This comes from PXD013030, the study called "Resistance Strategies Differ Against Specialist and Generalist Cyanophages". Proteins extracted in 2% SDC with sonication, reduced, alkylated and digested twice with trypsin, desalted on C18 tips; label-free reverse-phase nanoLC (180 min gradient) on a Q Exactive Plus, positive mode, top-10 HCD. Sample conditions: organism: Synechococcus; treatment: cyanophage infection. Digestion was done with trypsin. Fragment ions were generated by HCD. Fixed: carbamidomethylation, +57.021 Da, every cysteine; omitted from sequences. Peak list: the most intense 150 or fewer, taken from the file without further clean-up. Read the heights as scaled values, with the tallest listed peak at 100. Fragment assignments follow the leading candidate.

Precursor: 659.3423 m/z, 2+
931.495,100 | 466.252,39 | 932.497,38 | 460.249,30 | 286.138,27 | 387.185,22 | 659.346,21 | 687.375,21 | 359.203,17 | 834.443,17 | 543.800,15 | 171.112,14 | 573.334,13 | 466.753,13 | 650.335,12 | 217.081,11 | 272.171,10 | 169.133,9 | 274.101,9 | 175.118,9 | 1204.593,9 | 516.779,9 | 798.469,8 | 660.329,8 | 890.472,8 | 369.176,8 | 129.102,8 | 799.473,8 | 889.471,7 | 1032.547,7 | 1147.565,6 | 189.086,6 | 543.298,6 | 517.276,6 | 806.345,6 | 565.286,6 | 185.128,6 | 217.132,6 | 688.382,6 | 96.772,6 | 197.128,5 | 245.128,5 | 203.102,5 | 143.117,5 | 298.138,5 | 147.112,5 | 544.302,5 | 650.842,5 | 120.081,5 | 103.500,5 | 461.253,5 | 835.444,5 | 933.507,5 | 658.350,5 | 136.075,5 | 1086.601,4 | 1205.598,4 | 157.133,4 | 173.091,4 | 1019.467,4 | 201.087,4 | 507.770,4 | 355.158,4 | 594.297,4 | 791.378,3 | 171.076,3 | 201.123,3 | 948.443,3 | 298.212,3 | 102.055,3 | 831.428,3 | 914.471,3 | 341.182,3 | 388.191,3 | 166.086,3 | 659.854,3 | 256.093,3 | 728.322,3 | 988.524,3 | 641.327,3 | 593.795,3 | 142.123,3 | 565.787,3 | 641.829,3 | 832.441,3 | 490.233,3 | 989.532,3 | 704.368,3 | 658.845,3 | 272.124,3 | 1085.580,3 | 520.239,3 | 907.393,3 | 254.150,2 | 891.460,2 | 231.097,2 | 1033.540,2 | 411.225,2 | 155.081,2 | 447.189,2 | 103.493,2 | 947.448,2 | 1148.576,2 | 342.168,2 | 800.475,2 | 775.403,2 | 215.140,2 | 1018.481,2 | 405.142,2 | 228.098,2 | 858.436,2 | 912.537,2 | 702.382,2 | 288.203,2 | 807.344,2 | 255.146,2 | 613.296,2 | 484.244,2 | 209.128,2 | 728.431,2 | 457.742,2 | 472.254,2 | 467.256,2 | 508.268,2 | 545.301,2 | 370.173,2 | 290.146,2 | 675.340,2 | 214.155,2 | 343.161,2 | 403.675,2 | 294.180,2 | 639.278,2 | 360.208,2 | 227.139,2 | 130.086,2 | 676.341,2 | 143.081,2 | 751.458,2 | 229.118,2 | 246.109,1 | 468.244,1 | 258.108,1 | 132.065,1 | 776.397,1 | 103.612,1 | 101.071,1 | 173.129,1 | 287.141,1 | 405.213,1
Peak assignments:
175.12 y1+ +R
272.17 y2+ +P
359.20 y3+ +S
460.25 y4+ +T
573.33 y5+ +I
687.38 y6+ +N
834.44 y7+ +F
931.50 y8+ +P
466.25 y8++
1032.55 y9+ +T
516.78 y9++
1147.57 y10+ +D
1204.59 y11+ +G
171.11 b2+ +LG
286.14 b3+ +D
387.19 b4+ +T
858.44 b8+
255.15 y2-NH3+
914.47 y8-NH3+
457.74 y8-NH3++
507.77 y9-H2O++
565.29 y10-H2O++
593.80 y11-H2O++
369.18 b4-H2O+
613.30 b6-H2O+
728.32 b7-NH3+
143.12 a2+
650.34 p-H2O++
171.08 internal TS-H2O
189.09 internal TS
197.13 internal IT-H2O
215.14 internal IT
217.08 internal DT
217.13 internal PF-CO
245.13 internal PF
256.09 internal GDT-H2O
274.10 internal GDT
472.25 internal PFNI
660.33 internal PFNITS
120.08 imm F
287.14 b3+ isotope
360.21 y3+ isotope
388.19 b4+ isotope
461.25 y4+ isotope
466.75 y8++ isotope
467.26 y8++ 2nd isotope
508.27 y9-H2O++ isotope
517.28 y9++ isotope
565.79 y10-H2O++ isotope
594.30 y11-H2O++ isotope
650.84 p-H2O++ isotope
688.38 y6+ isotope
835.44 y7+ isotope
932.50 y8+ isotope
933.51 y8+ 2nd isotope
1148.58 y10+ isotope
1205.60 y11+ isotope
Best candidate: LGDTPFNITSPR 99%
Matched intensity: 64% | Bond coverage: 11 of 11 | Measured neutral mass: 1316.670 Da | Order not fixed by the main ion series: none